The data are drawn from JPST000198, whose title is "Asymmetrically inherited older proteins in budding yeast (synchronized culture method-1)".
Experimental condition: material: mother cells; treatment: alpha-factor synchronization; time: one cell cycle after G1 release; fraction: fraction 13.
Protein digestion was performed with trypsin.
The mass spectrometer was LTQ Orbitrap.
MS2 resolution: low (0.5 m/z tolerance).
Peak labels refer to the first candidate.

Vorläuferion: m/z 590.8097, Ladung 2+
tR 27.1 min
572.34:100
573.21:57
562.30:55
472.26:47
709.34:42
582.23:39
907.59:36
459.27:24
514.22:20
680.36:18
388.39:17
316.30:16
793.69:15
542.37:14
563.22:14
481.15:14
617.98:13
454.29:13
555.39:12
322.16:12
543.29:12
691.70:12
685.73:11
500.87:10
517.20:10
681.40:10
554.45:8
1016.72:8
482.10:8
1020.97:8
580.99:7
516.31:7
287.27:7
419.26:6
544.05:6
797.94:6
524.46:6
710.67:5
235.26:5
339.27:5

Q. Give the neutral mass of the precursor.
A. In daltons, 1179.605, from (m/z − 1.00728) × 2.

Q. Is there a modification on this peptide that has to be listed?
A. Yes, the peptide has carbamidomethylation on C1.

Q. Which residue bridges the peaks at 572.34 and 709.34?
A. The residue mass of histidine (H) is 137.06, which matches the gap of 137.00.

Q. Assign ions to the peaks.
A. y4+ 472.26, y6+ +AH 680.36, y7+ +I 793.69, y8+ +N 907.59, b5+ 572.34, b6+ +H 709.34, b5-NH3+ 555.39, b3+ or y7-H2O++ 388.39, y4-H2O+ or y8++ 454.29, parent-H2O++ 582.23, y6+ 13C 681.40

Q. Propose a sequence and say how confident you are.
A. C[+57.0215]LNIAHPVEK, near certain